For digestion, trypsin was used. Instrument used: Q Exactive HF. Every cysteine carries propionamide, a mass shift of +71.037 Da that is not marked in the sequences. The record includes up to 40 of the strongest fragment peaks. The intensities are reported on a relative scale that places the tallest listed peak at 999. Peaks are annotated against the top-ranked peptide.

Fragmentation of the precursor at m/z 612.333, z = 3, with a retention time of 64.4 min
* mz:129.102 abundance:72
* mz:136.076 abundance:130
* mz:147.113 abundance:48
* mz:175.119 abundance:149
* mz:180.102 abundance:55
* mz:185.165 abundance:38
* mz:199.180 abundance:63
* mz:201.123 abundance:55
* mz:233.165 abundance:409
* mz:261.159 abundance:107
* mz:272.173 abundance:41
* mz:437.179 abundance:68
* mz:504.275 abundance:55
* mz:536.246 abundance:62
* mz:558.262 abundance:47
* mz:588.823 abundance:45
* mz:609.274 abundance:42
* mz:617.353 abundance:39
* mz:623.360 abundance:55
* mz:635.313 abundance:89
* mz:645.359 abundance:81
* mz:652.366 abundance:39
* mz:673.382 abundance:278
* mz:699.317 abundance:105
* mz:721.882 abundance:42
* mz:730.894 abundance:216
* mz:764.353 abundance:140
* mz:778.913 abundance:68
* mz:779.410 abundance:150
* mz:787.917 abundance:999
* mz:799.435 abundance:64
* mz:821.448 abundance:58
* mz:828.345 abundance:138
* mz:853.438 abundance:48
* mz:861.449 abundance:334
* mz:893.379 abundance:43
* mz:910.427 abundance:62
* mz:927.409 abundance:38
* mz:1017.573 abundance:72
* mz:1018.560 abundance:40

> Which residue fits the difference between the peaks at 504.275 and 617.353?
The two peaks differ by 113.078; this matches leucine or isoleucine (L/I), residue mass 113.084.

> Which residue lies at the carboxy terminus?
R, that is, arginine.

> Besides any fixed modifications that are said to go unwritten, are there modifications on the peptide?
No, nothing to report.

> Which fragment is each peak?
175.119 y1, 504.275 y4, 617.353 y5, 821.448 y7, 1017.573 y9, 673.382 y12²⁺, 730.894 y13²⁺, 787.917 y14²⁺, 861.449 y15²⁺, 261.159 b2, 721.882 y13-H2O²⁺, 778.913 y14-H2O²⁺, 779.410 y14-NH3²⁺, 233.165 a2, 201.123 internal LS

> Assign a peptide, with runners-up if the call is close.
{"LFNDTARPVGFLLSER": "near certain, 99%"}

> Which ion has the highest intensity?
Ion: y14²⁺. m/z: 787.917. Corresponds to the last 14 residues (NDTARPVGFLLSER), charge 2+.